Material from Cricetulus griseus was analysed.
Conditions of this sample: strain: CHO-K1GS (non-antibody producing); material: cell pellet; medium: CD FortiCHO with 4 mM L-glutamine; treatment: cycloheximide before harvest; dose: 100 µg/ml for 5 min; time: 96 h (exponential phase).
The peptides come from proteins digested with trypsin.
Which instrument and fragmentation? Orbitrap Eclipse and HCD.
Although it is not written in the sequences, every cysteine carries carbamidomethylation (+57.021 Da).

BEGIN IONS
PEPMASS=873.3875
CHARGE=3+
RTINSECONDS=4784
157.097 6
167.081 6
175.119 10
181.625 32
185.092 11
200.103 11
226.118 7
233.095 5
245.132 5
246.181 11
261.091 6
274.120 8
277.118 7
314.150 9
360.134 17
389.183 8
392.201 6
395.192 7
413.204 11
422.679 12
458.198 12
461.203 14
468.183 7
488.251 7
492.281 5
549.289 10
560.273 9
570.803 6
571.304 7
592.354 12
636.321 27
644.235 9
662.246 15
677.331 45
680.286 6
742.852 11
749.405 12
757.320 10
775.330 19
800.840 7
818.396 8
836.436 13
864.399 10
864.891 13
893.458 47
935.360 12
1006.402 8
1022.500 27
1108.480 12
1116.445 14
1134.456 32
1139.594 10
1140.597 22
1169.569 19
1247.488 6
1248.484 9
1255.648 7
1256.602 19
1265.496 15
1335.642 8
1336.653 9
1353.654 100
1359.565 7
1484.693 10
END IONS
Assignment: MEGGGTEICAQMPSFEGSLSTSDVK [near certain, 99%]
Calculated monoisotopic mass: 2617.1346 Da; Mass error: +2.3 ppm; Intensity explained: 68%; Bonds covered: 16 of 24; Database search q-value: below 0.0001; Measured neutral mass: 2617.141 Da; Order not fixed by the main ion series: M1-E2, G3-E7, T21-D23, V24-K25
Marked peaks: y13 at 1353.654, y9 at 893.458, y13++ at 677.331, b11 at 1134.456, y6 at 636.321, y10 at 1022.500, y11 at 1169.569, b8 at 775.330, y12 at 1256.602, int. CAQ at 360.134, b7 at 662.246, b12 at 1265.496, b11-H2O at 1116.445, int. PSFE at 461.203, y8 at 836.436, y7 at 749.405, b9 at 935.360, int. AQ at 200.103, y2 at 246.181, int. PS at 185.092, y14++ at 742.852, y5 at 549.289, b8-H2O at 757.320, y14 at 1484.693, y13-H2O isotope at 1336.653, b7-H2O at 644.235, b10 at 1006.402, y13-H2O at 1335.642, int. IC at 274.120, int. FE at 277.118, int. PS-CO at 157.097, b2 at 261.091, b12-H2O at 1247.488, int. PS-H2O at 167.081, a2 at 233.095